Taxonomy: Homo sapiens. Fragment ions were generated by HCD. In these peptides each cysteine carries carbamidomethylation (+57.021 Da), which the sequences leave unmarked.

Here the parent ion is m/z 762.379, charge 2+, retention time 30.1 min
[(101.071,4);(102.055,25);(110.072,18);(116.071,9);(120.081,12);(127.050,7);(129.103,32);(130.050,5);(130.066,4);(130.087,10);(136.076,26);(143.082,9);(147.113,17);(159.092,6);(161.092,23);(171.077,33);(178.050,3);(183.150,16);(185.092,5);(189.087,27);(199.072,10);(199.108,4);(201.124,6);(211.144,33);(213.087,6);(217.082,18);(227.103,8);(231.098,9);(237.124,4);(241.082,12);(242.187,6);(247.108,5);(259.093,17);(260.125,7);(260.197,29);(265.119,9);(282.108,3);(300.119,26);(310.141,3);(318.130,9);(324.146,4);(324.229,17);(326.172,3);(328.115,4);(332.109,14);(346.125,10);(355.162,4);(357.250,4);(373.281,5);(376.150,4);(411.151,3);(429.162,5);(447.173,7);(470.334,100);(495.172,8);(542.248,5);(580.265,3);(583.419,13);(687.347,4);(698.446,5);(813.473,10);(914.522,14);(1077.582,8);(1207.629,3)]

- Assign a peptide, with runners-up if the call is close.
  TSEEYTDDIPLLK - near certain, 99%

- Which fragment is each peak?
  470.33 = y4 | 211.14 = internal IP | 171.08 = b2-H2O | 129.10 = y1-H2O | 260.20 = y2 | 189.09 = b2 | 300.12 = b3-H2O | 136.08 = Imm-Y | 102.06 = Imm-E | 161.09 = a2 | 217.08 = internal SE | 147.11 = y1 | 259.09 = internal EE | 324.23 = internal IPL | 183.15 = internal IP-CO | 332.11 = internal TDD | 914.52 = y8 | 583.42 = y5 | 241.08 = internal EE-H2O | 346.13 = internal SEE | 130.09 = y1-NH3 | 199.07 = internal SE-H2O | 813.47 = y7 | 231.10 = internal EE-CO | 265.12 = internal YT | 318.13 = b3 | 495.17 = internal YTDD | 1077.58 = y9 | 447.17 = b4 | 242.19 = y2-H2O | 373.28 = y3 | 429.16 = b4-H2O | 698.45 = y6 | 247.11 = internal YT-H2O | 237.12 = internal YT-CO | 328.12 = internal SEE-H2O | 326.17 = internal DIP

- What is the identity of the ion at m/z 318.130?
  m/z 318.130 is assigned as b3, that is, the first 3 residues (TSE), charge 1+.

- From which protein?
  Sushi domain-containing protein 6 (SUSD6, Q92537), residues 289 to 301.

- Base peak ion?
  The annotation at m/z 470.334 is y4, which stands for the last 4 residues (PLLK), charge 1+.